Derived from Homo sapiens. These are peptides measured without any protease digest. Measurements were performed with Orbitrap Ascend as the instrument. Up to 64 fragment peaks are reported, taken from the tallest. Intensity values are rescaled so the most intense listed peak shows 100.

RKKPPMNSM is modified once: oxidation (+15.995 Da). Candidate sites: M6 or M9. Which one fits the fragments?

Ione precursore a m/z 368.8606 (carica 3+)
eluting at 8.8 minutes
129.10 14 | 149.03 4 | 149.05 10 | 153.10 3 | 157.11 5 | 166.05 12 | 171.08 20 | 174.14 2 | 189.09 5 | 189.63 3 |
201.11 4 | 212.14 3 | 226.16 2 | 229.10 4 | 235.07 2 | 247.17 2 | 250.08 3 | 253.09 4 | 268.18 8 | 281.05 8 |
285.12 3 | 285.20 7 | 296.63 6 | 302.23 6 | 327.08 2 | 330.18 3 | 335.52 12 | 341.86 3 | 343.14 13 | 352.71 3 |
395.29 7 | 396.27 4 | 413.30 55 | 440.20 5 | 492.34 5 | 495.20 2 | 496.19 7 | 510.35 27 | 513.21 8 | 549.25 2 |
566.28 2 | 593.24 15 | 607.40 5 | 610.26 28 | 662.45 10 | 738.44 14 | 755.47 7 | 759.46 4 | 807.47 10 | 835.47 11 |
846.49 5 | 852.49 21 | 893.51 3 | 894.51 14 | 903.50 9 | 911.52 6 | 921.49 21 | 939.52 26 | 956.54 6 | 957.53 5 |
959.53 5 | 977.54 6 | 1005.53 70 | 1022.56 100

M9, not M6, is consistent with b6 at 738.44, b7 at 852.49 and b8 at 939.52. The modification resides on M9; written in full, RKKPPMNSM(+15.99).

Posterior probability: 99%
Fragment matches:
* 166.05 = y1
* 189.09 = y2-CH4SO
* 235.07 = y2-H2O
* 247.17 = b4-NH3++
* 253.09 = y2
* 268.18 = b2-NH3
* 285.20 = b2
* 343.14 = int(PMN)
* 395.29 = b3-H2O
* 396.27 = b3-NH3
* 413.30 = b3
* 440.20 = int(PPMN)
* 492.34 = b4-H2O
* 510.35 = b4
* 607.40 = b5
* 738.44 = b6
* 835.47 = b7-NH3
* 852.49 = b7
* 911.52 = a8
* 939.52 = b8